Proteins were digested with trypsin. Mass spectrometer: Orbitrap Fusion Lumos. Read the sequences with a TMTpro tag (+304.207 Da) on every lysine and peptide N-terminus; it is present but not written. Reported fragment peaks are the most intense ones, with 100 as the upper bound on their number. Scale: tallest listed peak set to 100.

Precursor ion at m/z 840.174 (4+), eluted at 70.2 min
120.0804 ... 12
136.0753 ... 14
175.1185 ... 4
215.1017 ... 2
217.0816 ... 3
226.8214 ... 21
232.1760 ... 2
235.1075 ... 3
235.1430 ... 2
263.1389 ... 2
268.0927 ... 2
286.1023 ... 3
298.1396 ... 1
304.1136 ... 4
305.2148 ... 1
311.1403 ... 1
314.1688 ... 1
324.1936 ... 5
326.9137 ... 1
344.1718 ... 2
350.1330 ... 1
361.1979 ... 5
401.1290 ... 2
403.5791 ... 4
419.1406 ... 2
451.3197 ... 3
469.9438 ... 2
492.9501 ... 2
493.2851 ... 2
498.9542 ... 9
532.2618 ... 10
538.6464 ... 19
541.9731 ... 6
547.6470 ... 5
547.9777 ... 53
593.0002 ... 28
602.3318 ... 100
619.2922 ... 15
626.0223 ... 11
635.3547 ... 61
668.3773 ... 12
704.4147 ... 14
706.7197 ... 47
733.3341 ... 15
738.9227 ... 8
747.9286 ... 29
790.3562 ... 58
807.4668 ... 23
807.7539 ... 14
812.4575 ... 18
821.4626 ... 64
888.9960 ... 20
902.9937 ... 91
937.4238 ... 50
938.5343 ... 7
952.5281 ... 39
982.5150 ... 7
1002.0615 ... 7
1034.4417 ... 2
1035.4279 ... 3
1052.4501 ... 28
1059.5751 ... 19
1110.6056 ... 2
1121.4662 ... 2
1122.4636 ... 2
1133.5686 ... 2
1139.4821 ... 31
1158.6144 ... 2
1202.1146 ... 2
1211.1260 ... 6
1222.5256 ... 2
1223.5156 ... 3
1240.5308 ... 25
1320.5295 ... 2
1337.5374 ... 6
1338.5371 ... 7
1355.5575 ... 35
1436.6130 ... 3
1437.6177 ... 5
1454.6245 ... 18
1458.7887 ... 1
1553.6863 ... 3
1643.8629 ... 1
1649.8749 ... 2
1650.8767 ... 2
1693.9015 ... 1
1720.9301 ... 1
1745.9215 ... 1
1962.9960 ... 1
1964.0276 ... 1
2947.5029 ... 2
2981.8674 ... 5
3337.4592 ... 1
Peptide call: RADKEGAASFYVVDTSDFGNSGNWR
Estimated confidence: 0.99
Formula: C135[13C]14H223N37[15N]4O47; Calculated monoisotopic mass: 3356.6671 Da; Explained intensity: 84%; Backbone bonds with an ion: 18 of 24
Assigned peaks:
m/z 120.0804: imm F
m/z 136.0753: imm Y
m/z 175.1185: y1
m/z 215.1017: VD internal
m/z 217.0816: DT internal
m/z 235.1075: SF internal
m/z 235.1430: YV-CO internal
m/z 263.1389: YV internal
m/z 286.1023: DTS-H2O internal
m/z 304.1136: DTS internal
m/z 305.2148: intact tag
m/z 311.1403: FY internal
m/z 314.1688: VVD internal
m/z 324.1936: b3²⁺
m/z 344.1718: y2-NH3
m/z 350.1330: SDF internal
m/z 361.1979: y2
m/z 403.5791: b5³⁺
m/z 419.1406: DTSD internal
m/z 469.9438: b8³⁺
m/z 498.9542: b9³⁺
m/z 532.2618: y4
m/z 547.9777: b10³⁺
m/z 602.3318: b11³⁺
m/z 619.2922: y5
m/z 635.3547: b12³⁺
m/z 668.3773: b13³⁺
m/z 704.4147: b8²⁺
m/z 706.7197: b14³⁺
m/z 733.3341: y6
m/z 738.9227: b9-H2O²⁺
m/z 747.9286: b9²⁺
m/z 790.3562: y7
m/z 807.7539: b17³⁺
m/z 812.4575: b10-H2O²⁺
m/z 821.4626: b10²⁺
m/z 902.9937: b11²⁺
m/z 937.4238: y8
m/z 952.5281: b12²⁺
m/z 1002.0615: b13²⁺
m/z 1034.4417: y9-H2O
m/z 1035.4279: y9-NH3
m/z 1052.4501: y9
m/z 1059.5751: b14²⁺
m/z 1121.4662: y10-H2O
m/z 1122.4636: y10-NH3
m/z 1139.4821: y10
m/z 1202.1146: b17-H2O²⁺
m/z 1211.1260: b17²⁺
m/z 1222.5256: y11-H2O
m/z 1223.5156: y11-NH3
m/z 1240.5308: y11
m/z 1337.5374: y12-H2O
m/z 1338.5371: y12-NH3
m/z 1355.5575: y12
m/z 1436.6130: y13-H2O
m/z 1437.6177: y13-H2O 13C
m/z 1454.6245: y13
m/z 1553.6863: y14